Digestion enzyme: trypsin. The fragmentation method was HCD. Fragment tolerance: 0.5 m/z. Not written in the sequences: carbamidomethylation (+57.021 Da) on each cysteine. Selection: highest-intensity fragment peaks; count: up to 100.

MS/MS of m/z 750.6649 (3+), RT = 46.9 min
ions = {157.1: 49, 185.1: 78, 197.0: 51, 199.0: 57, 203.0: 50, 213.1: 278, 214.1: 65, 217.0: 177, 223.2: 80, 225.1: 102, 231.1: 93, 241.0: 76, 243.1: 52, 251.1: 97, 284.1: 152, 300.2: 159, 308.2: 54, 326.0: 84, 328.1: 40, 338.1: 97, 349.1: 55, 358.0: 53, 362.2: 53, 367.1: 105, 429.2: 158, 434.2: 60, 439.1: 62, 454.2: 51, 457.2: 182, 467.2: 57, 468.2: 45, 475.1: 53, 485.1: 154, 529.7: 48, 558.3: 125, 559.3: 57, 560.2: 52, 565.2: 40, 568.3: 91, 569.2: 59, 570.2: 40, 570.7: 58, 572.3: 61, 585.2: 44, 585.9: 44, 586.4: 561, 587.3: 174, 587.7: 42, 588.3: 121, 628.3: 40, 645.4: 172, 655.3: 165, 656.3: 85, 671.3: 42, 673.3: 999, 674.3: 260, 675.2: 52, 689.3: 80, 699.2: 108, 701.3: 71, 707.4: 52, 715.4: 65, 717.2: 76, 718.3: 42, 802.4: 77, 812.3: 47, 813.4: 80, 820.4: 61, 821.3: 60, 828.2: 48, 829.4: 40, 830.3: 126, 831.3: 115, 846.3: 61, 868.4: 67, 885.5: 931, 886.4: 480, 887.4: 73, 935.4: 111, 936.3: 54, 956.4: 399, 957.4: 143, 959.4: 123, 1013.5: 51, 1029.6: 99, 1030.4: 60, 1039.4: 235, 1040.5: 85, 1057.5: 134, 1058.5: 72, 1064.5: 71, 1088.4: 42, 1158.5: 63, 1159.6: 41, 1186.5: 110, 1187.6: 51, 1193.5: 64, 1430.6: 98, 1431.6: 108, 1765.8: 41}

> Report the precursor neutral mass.
Using (m/z − 1.00728) × 3, the mass is 2248.973 Da.

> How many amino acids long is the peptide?
It contains 20 residues.

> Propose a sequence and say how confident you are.
RSNVESPDATEEDFTSHIES, 98%

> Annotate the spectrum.
- y2-H2O, 217.0
- y4++, 243.1
- b3, 358.0
- a4, 429.2
- b4-H2O, 439.1
- b4, 457.2
- y4-H2O, 467.2
- y4, 485.1
- a5, 558.3
- b5-H2O, 568.3
- y5, 572.3
- b5, 586.4
- b5 13C, 587.3
- a6, 645.4
- b6-H2O or y6-H2O, 655.3
- y6 or b6, 673.3
- y7-H2O, 802.4
- y7, 820.4
- b8-NH3, 868.4
- b8, 885.5
- b8 13C, 886.4
- y8, 935.4
- y8 13C, 936.3
- b9, 956.4
- b9 13C, 957.4
- b10-H2O, 1039.4
- b10-H2O 13C, 1040.5
- b10, 1057.5
- b10 13C, 1058.5
- y9, 1064.5
- b11, 1186.5
- b11 13C, 1187.6
- y10, 1193.5
- b13, 1430.6
- b13 13C, 1431.6
- b16, 1765.8

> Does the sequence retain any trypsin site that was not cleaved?
1 missed: after R1.